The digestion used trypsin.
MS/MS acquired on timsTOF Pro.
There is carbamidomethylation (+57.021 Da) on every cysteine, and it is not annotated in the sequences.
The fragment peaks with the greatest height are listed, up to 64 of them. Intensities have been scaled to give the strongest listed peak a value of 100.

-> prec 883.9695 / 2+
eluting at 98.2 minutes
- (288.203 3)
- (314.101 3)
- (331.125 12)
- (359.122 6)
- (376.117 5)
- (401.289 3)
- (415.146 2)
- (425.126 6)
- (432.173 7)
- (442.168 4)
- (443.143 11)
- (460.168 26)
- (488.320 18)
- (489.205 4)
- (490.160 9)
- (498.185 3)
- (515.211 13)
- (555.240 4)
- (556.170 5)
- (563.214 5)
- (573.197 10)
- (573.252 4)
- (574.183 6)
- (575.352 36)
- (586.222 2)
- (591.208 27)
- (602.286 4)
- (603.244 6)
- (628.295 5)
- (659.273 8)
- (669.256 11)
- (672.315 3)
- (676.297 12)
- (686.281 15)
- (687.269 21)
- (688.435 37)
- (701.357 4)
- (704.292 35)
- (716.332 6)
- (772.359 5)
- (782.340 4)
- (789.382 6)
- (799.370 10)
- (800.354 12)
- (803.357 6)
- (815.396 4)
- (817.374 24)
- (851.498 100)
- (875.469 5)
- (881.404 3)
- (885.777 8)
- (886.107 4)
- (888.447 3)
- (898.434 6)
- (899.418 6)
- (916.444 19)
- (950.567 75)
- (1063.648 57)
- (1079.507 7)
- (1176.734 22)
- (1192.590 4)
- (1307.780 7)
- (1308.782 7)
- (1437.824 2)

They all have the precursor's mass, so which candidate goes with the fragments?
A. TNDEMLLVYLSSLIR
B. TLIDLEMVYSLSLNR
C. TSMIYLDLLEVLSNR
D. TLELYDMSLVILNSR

Result: A, TNDEMLLVYLSSLIR. Number of matched b and y ions: 18 for A, 0 for B, 0 for C and 0 for D.

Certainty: near certain
Peak assignments:
ion	m/z
y2	288.203
b3-NH3	314.101
b3	331.125
internal-NDE	359.122
internal-DEM	376.117
y3	401.289
a4	432.173
b4-NH3	443.143
b4	460.168
y4	488.320
internal-DEML	489.205
internal-NDEM	490.160
a5	563.214
b5-H2O	573.197
b5-NH3	574.183
y5	575.352
b5	591.208
a6	676.297
b6-H2O	686.281
b6-NH3	687.269
y6	688.435
b6	704.292
a7	789.382
b7-H2O	799.370
b7-NH3	800.354
b7	817.374
y7	851.498
a8	888.447
b8-H2O	898.434
b8-NH3	899.418
b8	916.444
y8	950.567
y9	1063.648
b9	1079.507
y10	1176.734
b10	1192.590
y11	1307.780
y11 iso1	1308.782